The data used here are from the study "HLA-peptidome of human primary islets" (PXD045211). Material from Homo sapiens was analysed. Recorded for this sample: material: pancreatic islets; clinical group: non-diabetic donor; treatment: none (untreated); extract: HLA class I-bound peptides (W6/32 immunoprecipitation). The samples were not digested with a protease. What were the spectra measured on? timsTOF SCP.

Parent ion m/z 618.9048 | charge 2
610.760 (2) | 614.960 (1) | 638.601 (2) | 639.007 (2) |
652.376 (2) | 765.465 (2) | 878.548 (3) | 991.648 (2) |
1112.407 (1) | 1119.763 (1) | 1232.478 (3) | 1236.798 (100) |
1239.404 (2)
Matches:
1) RLLPGDIILKV (highly likely)
Formula: C58H105N15O14
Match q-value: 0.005
Species: Homo sapiens
Precursor neutral mass: 1235.795 Da
Order not fixed by the main ion series: R1-D6
Marked peaks: 652.376 b_6+ | 765.465 b_7+ | 878.548 b_8+ | 991.648 b_9+ | 1119.763 b_10+ | 1236.798 p+